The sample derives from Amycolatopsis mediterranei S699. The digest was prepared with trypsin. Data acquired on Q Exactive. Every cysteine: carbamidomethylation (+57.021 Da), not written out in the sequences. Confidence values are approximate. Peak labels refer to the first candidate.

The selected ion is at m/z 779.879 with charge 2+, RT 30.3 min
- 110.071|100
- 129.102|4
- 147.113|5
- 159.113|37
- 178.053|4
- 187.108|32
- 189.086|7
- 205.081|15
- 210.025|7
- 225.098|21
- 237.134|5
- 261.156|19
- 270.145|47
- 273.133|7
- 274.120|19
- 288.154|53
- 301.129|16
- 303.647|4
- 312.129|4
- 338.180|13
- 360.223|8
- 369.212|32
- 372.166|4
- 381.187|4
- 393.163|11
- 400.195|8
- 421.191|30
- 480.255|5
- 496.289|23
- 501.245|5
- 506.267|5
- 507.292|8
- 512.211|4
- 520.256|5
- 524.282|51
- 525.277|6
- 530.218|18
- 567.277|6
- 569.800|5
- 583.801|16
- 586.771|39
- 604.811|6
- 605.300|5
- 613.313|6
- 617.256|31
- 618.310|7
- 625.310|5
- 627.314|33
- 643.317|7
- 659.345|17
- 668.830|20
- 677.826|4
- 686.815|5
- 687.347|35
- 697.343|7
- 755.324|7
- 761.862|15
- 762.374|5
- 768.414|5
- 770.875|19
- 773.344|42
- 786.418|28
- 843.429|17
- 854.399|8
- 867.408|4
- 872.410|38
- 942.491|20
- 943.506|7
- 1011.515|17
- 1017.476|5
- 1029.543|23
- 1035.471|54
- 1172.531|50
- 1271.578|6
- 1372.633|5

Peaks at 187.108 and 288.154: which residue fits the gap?
The gap amounts to 101.046; the matching residue is threonine (T) at residue mass 101.048.

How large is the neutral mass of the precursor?
Computed: 1557.743 Da. Method: (m/z − 1.00728) × 2.

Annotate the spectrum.
205.081: y2 +GE
393.163: y4 +ST
530.218: y5 +H
617.256: y6 +S
773.344: y8 +GV
872.410: y9 +V
1035.471: y10 +Y
1172.531: y11 +H
586.771: y11(2+)
1271.578: y12 +V
1372.633: y13 +T
686.815: y13(2+)
187.108: b2 +SV
288.154: b3 +T
524.282: b5 +VH
687.347: b6 +Y
786.418: b7 +V
843.429: b8 +G
942.491: b9 +V
1029.543: b10 +S
583.801: b11(2+) +H
627.314: b12(2+) +S
512.211: y5-H2O
755.324: y8-H2O
854.399: y9-H2O
1017.476: y10-H2O
677.826: y13-H2O(2+)
270.145: b3-H2O
369.212: b4-H2O
506.267: b5-H2O
768.414: b7-H2O
1011.515: b10-H2O
618.310: b12-H2O(2+)
668.830: b13-H2O(2+)
697.343: b14-H2O(2+)
159.113: a2
496.289: a5
659.345: a6
770.875: precursor-H2O(2+)
189.086: internal-ST
225.098: internal-SH
237.134: internal-VH
273.133: internal-HY-CO
301.129: internal-HY
312.129: internal-SHS
338.180: internal-TVH
381.187: internal-GVSH
400.195: internal-VHY
501.245: internal-TVHY
110.071: immonium H

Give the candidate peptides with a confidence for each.
- SVTVHYVGVSHSTGE | 99%